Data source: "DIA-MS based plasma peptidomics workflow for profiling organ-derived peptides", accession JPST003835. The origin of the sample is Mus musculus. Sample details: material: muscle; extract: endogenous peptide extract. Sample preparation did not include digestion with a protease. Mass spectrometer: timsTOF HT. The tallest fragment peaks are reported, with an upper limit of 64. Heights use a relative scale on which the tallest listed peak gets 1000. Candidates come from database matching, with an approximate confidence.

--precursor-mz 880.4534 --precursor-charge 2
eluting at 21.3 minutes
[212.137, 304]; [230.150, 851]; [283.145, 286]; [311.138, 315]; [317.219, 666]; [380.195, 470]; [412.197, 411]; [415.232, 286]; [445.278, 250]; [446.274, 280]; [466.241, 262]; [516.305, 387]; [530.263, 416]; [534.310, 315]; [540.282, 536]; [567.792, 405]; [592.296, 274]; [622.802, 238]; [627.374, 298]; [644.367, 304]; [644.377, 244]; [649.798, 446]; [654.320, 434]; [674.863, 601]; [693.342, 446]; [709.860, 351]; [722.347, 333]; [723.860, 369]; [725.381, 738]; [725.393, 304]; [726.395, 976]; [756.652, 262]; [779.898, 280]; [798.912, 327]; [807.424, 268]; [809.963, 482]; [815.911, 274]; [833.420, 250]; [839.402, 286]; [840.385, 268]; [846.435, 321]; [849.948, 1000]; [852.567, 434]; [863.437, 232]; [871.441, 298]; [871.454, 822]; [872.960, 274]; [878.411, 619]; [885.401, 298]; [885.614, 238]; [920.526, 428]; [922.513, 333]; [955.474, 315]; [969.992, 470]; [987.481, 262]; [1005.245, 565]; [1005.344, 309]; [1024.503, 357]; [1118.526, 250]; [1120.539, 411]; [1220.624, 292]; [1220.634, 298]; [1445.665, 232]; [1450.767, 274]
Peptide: YFTKGGADLYQAQLKG
Estimated confidence: 99%
Formula: C81H122N20O24
Mass error: -1.0 ppm
Backbone bonds with an ion: 11 of 15
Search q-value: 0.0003
Source protein: Semenoclotin (Q62216)
Organism: Mus musculus
Observed mass: 1758.892 Da
Order taken from the database: A7-D8, L14-G16
Marked peaks:
[212.137, 304] [unassigned]; [230.150, 851] [unassigned]; [283.145, 286] [a2]; [311.138, 315] [b2]; [317.219, 666] [y3]; [380.195, 470] [unassigned]; [412.197, 411] [unassigned]; [415.232, 286] [unassigned]; [445.278, 250] [y4]; [446.274, 280] [unassigned]; [466.241, 262] [unassigned]; [516.305, 387] [y5]; [530.263, 416] [unassigned]; [534.310, 315] [unassigned]; [540.282, 536] [b4]; [567.792, 405] [unassigned]; [592.296, 274] [unassigned]; [622.802, 238] [b11²⁺]; [627.374, 298] [unassigned]; [644.367, 304] [unassigned]; [644.377, 244] [y6]; [649.798, 446] [b12-NH3²⁺]; [654.320, 434] [b6]; [674.863, 601] [y13²⁺]; [693.342, 446] [unassigned]; [709.860, 351] [unassigned]; [722.347, 333] [b13²⁺]; [723.860, 369] [unassigned]; [725.381, 738] [unassigned]; [725.393, 304] [y14²⁺]; [726.395, 976] [unassigned]; [756.652, 262] [unassigned]; [779.898, 280] [unassigned]; [798.912, 327] [y15²⁺]; [807.424, 268] [y7]; [809.963, 482] [unassigned]; [815.911, 274] [unassigned]; [833.420, 250] [unassigned]; [839.402, 286] [unassigned]; [840.385, 268] [b8]; [846.435, 321] [unassigned]; [849.948, 1000] [unassigned]; [852.567, 434] [unassigned]; [863.437, 232] [unassigned]; [871.441, 298] [unassigned]; [871.454, 822] [prec-H2O²⁺]; [872.960, 274] [unassigned]; [878.411, 619] [unassigned]; [885.401, 298] [unassigned]; [885.614, 238] [unassigned]; [920.526, 428] [y8]; [922.513, 333] [unassigned]; [955.474, 315] [unassigned]; [969.992, 470] [unassigned]; [987.481, 262] [unassigned]; [1005.245, 565] [unassigned]; [1005.344, 309] [unassigned]; [1024.503, 357] [unassigned]; [1118.526, 250] [unassigned]; [1120.539, 411] [unassigned]; [1220.624, 292] [y12]; [1220.634, 298] [unassigned]; [1445.665, 232] [unassigned]; [1450.767, 274] [unassigned]